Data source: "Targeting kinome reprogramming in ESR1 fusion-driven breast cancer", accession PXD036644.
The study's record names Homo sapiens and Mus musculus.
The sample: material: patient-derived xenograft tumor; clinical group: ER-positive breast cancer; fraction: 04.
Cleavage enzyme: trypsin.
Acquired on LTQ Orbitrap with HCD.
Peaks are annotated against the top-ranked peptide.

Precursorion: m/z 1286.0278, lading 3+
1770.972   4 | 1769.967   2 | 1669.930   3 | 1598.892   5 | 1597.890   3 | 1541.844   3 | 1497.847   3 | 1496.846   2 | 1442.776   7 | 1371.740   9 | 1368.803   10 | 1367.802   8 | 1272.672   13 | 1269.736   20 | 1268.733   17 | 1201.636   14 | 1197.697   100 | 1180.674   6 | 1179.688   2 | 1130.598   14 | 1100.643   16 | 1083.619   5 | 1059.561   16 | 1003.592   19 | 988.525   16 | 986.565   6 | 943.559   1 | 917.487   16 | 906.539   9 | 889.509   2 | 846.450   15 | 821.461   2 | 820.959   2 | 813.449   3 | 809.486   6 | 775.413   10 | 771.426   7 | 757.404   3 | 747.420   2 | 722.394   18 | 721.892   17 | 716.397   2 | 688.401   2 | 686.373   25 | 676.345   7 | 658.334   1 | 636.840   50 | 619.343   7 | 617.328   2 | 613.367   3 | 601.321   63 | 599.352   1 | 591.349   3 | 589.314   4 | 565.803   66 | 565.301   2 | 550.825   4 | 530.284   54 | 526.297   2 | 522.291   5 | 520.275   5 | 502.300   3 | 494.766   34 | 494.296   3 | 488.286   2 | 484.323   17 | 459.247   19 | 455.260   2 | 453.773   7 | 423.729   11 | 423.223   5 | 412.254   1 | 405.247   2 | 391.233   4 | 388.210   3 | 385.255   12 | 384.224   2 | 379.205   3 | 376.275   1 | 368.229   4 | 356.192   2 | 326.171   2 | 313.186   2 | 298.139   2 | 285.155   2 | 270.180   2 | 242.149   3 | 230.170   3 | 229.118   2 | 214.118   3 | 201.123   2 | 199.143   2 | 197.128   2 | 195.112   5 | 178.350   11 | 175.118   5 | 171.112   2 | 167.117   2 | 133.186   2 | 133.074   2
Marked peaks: y1 = 175.118, y3 = 385.255, y4 = 484.323, y5 = 613.367, y7 = 809.486, y7^2 = 405.247, y8 = 906.539, y8^2 = 453.773, y9 = 1003.592, y9^2 = 502.300, y10 = 1100.643, y10^2 = 550.825, y11 = 1197.697, y11^2 = 599.352, y12 = 1268.733, y13 = 1367.802, y14 = 1496.846, y15 = 1597.890, b5 = 589.314, b6 = 676.345, b7 = 775.413, b8 = 846.450, b9 = 917.487, b10 = 988.525, b11 = 1059.561, b12 = 1130.598, b13 = 1201.636, b14 = 1272.672, b15 = 1371.740, b16 = 1442.776, b17 = 1541.844, b19 = 1769.967, y3-17 = 368.229, y8-17 = 889.509, y9-17 = 986.565, y10-17 = 1083.619, y11-18 = 1179.688, y11-17 = 1180.674, b6-18 = 658.334, b7-18 = 757.404, a7 = 747.420, internal-PP-28 = 167.117, internal-VA = 171.112, internal-PP = 195.112, internal-PV = 197.128, internal-VV = 199.143, internal-VT = 201.123, internal-AAA = 214.118, internal-VE = 229.118, internal-VAA = 242.149, internal-VAV = 270.180, internal-AAAA = 285.155, internal-VAAA = 313.186, internal-PVE = 326.171, internal-PPPV = 391.233, internal-PPVE = 423.223, internal-PPPPV = 488.286, internal-PPPVE = 520.275, internal-PPVEV = 522.291, internal-PPPPVE = 617.328, internal-PPPVEV = 619.343, tag ion = 230.170, y12 iso1 = 1269.736, y13 iso1 = 1368.803, y14 iso1 = 1497.847, y15 iso1 = 1598.892, b19 iso1 = 1770.972
Top hit: [+229.1629]-GSSGASVAAAAAAAVAVVESMVTATEVAPPPPPVEVPIR
Match confidence: near certain, 99%
Modified residues: a TMT 6/10/11-plex tag on the N-terminus | Error: -1.0 ppm | Explained intensity: 55% | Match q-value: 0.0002 | Observed mass: 3855.062 Da